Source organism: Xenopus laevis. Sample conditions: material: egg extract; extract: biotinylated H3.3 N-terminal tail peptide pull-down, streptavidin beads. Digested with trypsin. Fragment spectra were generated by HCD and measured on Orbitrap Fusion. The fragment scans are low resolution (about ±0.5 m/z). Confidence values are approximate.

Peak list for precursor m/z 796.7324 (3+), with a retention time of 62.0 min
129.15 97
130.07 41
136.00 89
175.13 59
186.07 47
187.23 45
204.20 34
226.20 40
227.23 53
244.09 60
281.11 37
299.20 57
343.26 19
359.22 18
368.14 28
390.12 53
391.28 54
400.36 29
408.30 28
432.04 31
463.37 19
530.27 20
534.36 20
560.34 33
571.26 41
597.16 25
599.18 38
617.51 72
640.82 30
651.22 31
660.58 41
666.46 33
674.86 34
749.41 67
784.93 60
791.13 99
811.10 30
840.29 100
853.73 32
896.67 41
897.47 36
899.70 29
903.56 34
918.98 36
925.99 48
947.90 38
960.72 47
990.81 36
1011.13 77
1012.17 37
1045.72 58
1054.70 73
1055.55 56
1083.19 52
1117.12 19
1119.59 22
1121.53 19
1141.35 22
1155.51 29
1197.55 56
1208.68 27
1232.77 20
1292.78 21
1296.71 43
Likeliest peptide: [+42.0106]-THSTQISKDDLEELREAFAR - 99%
Formula: C101H162N30O37 | Theoretical neutral mass: 2387.1717 Da | Precursor error: +1.5 ppm | Share of listed intensity explained: 33% | Bond coverage: 10 of 19 | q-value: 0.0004 | Protein's organism: Xenopus laevis
Ion assignments: y(1)+ +R (175.13), y(6)+ (749.41), y(10)++ (617.51), y(11)++ +D (674.86), y(14)++ +SKD (840.29), y(15)++ +I (896.67), y(16)++ +Q (960.72), y(16)+++ (640.82), y(17)++ +T (1011.13), y(18)++ +S (1054.70), b(2)+ +[+42.0106]-TH (281.11), b(3)+ +S (368.14), b(5)+ +TQ (597.16), b(5)++ (299.20), b(8)++ +ISK (463.37), b(10)+ +DD (1155.51), prec-H2O+++ (791.13)